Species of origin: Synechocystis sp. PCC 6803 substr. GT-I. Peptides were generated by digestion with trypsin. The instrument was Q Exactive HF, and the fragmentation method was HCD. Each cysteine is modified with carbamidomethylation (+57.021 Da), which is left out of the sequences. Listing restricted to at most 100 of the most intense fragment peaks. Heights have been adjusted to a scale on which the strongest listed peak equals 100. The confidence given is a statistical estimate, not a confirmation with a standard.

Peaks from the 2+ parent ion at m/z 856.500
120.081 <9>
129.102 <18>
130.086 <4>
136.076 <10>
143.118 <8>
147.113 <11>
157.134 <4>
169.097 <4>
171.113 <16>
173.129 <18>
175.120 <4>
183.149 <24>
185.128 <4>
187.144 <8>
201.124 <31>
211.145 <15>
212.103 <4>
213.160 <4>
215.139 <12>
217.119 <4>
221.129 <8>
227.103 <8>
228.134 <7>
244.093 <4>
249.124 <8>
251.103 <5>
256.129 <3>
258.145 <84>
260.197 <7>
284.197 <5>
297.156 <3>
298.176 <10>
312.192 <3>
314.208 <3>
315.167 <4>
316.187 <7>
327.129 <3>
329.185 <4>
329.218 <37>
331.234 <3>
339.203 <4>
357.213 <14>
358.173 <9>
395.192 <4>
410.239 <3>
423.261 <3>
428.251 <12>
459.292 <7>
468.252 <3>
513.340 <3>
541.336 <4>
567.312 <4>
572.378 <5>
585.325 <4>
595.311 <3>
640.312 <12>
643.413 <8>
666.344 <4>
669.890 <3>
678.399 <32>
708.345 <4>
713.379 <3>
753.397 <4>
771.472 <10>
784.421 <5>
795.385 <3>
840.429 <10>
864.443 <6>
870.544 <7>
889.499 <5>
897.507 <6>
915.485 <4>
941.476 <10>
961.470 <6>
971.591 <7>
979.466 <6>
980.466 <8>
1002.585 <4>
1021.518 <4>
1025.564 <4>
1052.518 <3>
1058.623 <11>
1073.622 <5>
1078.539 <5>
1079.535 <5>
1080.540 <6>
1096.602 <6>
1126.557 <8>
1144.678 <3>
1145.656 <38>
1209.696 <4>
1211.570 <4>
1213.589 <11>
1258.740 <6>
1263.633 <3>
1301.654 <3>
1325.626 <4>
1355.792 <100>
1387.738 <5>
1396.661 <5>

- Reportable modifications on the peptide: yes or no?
  No, there is none to report.

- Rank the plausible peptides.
  1. SLGVPISSTVQAIQAIK, probability 0.99

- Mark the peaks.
  y_13	1355.792
b_3	258.145
y_11	1145.656
a_4	329.218
y_13^2	678.399
b_2	201.124
int. PI-CO	183.149
a_2	173.129
y_1-H2O	129.102
int. LG	171.113
int. PI	211.145
b_4	357.213
y_1	147.113
y_10	1058.623
y_7	771.472
int. PIS	298.176
int. LG-CO	143.118
y_6	643.413
y_2	260.197
int. VQ	228.134
y_8	870.544
y_4	459.292
y_9	971.591
y_12	1258.740
y_5	572.378
int. TVQ	329.185
b_4-H2O	339.203
int. AI	185.128
int. PISSTV	585.325
y_1-NH3	130.086
int. AI-CO	157.134
y_3-NH3	314.208
y_3	331.234
y_13-NH3^2	669.890

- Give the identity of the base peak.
  m/z: 1355.792 | Ion: y_13 | Description: the last 13 residues (PISSTVQAIQAIK), charge 1+

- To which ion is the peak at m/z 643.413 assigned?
  m/z 643.413 is labelled y_6, which refers to the last 6 residues (AIQAIK), charge 1+.